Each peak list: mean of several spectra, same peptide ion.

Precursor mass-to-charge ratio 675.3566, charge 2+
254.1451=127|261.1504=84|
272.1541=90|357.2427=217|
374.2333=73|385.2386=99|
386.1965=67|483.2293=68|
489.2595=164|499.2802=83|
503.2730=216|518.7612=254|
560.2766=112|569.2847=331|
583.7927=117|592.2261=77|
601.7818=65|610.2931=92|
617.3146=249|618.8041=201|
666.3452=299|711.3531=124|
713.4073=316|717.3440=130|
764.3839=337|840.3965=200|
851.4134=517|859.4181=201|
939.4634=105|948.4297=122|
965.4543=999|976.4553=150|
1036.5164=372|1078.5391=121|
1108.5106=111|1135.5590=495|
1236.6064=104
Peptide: LTGINSFQDINK, 0.99
Mods: none | Monoisotopic mass: 1348.6987 Da | Explained intensity: 68%
Ion assignments: 261.1504 [y2] | 374.2333 [y3] | 489.2595 [y4] | 617.3146 [y5] | 764.3839 [y6] | 851.4134 [y7] | 965.4543 [y8] | 483.2293 [y8^2+] | 1078.5391 [y9] | 1135.5590 [y10] | 1236.6064 [y11] | 618.8041 [y11^2+] | 272.1541 [b3] | 385.2386 [b4] | 499.2802 [b5] | 976.4553 [b9] | 948.4297 [y8-17] | 610.2931 [y11-17^2+] | 254.1451 [b3-18] | 569.2847 [b6-17] | 357.2427 [a4] | 666.3452 [parent-18^2+] | 386.1965 [int TGIN]

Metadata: Species of origin: Zea mays. The method of fragmentation was CID.